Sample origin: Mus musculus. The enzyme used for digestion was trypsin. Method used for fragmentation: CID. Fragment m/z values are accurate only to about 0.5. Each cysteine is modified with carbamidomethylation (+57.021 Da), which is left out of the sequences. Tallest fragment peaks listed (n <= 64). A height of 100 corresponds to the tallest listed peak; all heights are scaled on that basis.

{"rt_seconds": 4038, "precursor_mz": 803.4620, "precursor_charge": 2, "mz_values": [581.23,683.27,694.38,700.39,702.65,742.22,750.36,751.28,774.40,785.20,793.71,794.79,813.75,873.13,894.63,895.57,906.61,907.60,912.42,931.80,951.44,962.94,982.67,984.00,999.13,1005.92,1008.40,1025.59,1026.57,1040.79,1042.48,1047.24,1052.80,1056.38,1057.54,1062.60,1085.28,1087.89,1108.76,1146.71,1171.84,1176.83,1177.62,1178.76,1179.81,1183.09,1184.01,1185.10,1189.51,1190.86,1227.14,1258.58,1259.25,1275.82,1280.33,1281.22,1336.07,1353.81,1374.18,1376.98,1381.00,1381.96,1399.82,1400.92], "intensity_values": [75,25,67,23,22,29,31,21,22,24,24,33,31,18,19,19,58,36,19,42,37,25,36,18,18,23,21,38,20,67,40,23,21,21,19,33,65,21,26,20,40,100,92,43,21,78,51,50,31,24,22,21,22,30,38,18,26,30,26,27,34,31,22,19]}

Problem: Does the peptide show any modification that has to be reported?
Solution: Yes, a heavy SILAC label on K15.

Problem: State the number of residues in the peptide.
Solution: It contains 15 residues.

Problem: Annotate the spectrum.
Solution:
mz,ion
581.23,y5
683.27,b7-NH3
694.38,y6
700.39,b7
702.65,y13^2
794.79,parent-H2O^2
895.57,b9-NH3
906.61,y8
907.60,y8+i
912.42,b9
1025.59,b10
1026.57,b10+i
1062.60,y10
1176.83,y11
1275.82,y12

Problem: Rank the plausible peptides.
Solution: SDQVNGVLVLSLLDK(+6), very high

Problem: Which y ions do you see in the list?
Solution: y5, y6, y8, y10, y11, y12 and y13.

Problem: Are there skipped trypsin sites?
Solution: Missed cleavages: none.

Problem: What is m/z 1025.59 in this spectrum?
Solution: The peak at m/z 1025.59 comes from b10, that is, the first 10 residues (SDQVNGVLVL), charge 1+.

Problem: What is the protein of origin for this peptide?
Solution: Caveolae-associated protein 1 (Cavin1, O54724), residues 48 to 62.